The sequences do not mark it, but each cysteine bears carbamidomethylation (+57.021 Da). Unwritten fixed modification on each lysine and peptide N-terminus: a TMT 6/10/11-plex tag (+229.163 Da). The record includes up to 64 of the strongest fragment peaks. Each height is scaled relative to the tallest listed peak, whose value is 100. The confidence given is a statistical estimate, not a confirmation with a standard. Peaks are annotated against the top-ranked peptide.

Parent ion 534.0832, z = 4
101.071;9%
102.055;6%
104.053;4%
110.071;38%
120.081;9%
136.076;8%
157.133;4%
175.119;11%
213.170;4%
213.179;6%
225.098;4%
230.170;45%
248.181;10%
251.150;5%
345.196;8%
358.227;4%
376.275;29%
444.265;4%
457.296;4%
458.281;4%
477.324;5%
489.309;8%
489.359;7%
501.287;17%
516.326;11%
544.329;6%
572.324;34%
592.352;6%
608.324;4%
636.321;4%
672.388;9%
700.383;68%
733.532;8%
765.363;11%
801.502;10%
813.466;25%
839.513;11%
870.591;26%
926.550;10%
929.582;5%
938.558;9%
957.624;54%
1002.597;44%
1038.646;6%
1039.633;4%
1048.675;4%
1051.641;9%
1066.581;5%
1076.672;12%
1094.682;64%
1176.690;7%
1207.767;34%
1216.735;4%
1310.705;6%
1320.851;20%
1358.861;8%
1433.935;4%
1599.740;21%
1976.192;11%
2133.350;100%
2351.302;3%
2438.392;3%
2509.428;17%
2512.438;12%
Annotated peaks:
101.071	immonium Q
110.071	immonium H
225.098	internal HS
230.170	intact tag
251.150	internal LH
345.196	b1
376.275	y1
444.265	b2
501.287	b3
544.329	a4
572.324	b4
672.388	a5
700.383	b5
733.532	y2
813.466	b6
870.591	y3
926.550	b7
957.624	y4
1039.633	b8
1076.672	y5-18
1094.682	y5
1176.690	b9
1207.767	y6
1320.851	y7
1433.935	y8
Assignment: DVGAQILLHSHKK
Certainty: confident
Modified residues: only the fixed ones; Formula: C88[13C]12H168N23[15N]3O24; Error: -0.1 ppm; Backbone bonds with an ion: 12 of 12; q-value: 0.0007; Organism: Homo sapiens; Precursor neutral mass: 2132.304 Da

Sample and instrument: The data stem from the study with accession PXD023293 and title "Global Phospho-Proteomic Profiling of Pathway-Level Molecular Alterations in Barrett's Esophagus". Source organism: Homo sapiens. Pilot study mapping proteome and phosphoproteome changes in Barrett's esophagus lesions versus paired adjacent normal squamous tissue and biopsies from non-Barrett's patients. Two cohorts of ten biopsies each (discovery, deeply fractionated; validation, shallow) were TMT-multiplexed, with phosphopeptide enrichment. Experimental condition: material: esophageal biopsy; multiplexed: Barrett's esophagus, paired adjacent normal and non-Barrett's control biopsies. Cleavage enzyme: trypsin. These spectra were measured on Q Exactive HF-X. Fragment peaks have been charge-reduced to 1+ wherever their charge could be determined.